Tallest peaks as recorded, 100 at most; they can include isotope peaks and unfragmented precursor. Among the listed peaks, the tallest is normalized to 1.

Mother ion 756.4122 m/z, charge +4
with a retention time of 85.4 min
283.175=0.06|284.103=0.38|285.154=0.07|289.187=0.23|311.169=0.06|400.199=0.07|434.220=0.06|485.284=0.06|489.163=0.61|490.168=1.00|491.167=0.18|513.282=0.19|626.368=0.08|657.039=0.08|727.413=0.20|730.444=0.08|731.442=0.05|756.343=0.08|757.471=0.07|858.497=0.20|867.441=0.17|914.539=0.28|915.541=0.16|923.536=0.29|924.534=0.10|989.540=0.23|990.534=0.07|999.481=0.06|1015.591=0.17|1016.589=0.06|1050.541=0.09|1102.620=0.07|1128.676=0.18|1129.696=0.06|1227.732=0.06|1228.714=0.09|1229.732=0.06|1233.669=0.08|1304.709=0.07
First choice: YVHLITPVPGGVGPMTVAMLMQNTLIAAK (high, 90%)
Molecular formula: C137H228N34O36S3; Calculated monoisotopic mass: 3021.6218 Da; Precursor error: -0.7 ppm; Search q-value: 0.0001; Species: Saccharomyces cerevisiae; Order not shown by the fragments: Y1-H3, P7-V8, P9-V17, N23-I26, A27-K29
Assignments:
mz,ion
289.187,y3
311.169,int(VPGG)
400.199,b3
485.284,a4
513.282,b4
626.368,b5
727.413,b6
730.444,y7
731.442,y7 13C
858.497,y8
923.536,b8
924.534,b8 13C
989.540,y9
990.534,y9 13C
1050.541,y21++
1102.620,y10
1233.669,y11
1304.709,y12

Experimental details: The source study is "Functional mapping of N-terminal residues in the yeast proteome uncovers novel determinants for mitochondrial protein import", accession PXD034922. This sample is of Saccharomyces cerevisiae origin. Conditions of this sample: strain: BY4741; material: cells; genotype: ARD1-protein A tagged; treatment: bait Ard1p (NatA); extract: IgG affinity purification of translating ribosomes (sel-TRAP). The peptides come from proteins digested with trypsin. The measurements used Q Exactive as the mass spectrometer and HCD for fragmentation.